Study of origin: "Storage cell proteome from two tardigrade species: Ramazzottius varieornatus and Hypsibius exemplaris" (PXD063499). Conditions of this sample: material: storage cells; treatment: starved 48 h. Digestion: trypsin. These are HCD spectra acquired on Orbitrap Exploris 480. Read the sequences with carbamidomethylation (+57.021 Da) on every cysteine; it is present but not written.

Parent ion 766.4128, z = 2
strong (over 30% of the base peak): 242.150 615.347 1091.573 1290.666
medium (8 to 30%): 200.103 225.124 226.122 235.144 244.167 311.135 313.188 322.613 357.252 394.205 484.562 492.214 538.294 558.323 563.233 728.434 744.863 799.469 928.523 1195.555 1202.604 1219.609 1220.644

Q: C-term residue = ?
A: Lysine (K)

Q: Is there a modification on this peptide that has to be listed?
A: None to report.

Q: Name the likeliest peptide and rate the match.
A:
  IQAQYEAIGGGSPIK | very high, 99%

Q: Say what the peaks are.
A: [(1290.666, "y13"), (242.150, "b2"), (1091.573, "y11"), (615.347, "y7"), (200.103, "internal QA"), (313.188, "b3"), (225.124, "b2-17"), (1219.609, "y12"), (928.523, "y10"), (1202.604, "y12-17"), (728.434, "y8"), (558.323, "y6"), (799.469, "y9"), (357.252, "y3")]

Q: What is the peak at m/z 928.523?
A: Identity of m/z 928.523: y10 - the last 10 residues (EAIGGGSPIK), charge 1+.

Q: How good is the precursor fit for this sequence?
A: Against the calculated m/z of 766.4094, the error is +4.5 ppm.

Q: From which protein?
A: Ferrochelatase (RvY_08664-1, A0A1D1VC79, Ramazzottius varieornatus), residues 85 to 99.